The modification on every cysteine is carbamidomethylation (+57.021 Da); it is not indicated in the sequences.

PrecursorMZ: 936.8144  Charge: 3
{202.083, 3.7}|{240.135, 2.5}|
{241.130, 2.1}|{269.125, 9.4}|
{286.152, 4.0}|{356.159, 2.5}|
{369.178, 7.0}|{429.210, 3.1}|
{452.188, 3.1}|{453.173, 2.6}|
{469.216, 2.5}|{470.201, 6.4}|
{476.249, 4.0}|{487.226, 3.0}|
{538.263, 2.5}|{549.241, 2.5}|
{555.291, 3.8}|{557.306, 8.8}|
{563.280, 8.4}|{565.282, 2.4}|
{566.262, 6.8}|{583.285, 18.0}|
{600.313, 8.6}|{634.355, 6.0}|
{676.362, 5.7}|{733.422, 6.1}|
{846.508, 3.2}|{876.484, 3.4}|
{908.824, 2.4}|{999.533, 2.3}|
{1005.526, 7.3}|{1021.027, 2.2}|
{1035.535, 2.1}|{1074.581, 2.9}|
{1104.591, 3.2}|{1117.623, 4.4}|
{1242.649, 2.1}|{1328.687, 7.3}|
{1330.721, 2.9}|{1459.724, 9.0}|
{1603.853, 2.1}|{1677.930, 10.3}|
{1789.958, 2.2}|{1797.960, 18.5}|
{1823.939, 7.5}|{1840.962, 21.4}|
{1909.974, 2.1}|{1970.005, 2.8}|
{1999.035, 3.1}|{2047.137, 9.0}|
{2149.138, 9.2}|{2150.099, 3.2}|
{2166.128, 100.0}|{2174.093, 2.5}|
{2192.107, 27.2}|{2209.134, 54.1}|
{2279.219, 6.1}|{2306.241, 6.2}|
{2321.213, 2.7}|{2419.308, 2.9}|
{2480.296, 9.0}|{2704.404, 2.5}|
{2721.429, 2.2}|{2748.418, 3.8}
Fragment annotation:
mz,ion
202.083,internal NS
240.135,internal PAA
269.125,b2-NH3
286.152,b2
356.159,b3-NH3
369.178,internal PAAE
429.210,internal NSNL
469.216,b4-H2O
470.201,b4-NH3
476.249,y4
487.226,b4
563.280,y5
583.285,b5-NH3
600.313,b5
676.362,y6
876.484,y8
1005.526,y9
1021.027,y18^2
1104.591,y10
1823.939,y16-NH3
1840.962,y16
1970.005,y17
2192.107,y20-NH3
2209.134,y20
Rank 1: K[Carbamyl]NSNLPAAEPLKM[Oxidation]NHVESLLSSNQK - 0.80 / [Carbamyl]-KNSNLPAAEPLKM[Oxidation]NHVESLLSSNQK - 0.05
Observed mass: 2807.421 Da

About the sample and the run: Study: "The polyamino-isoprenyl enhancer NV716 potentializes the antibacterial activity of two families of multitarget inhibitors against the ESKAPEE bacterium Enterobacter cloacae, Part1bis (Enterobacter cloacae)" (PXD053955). Sample source (organism): Enterobacter cloacae. Experimental condition: strain: ATCC 23355; material: cell lysate; extract: streptavidin enrichment of click-labelled proteins. Protease used: trypsin. Measured on Q Exactive Plus. Fragment peaks have been charge-reduced to 1+ wherever their charge could be determined.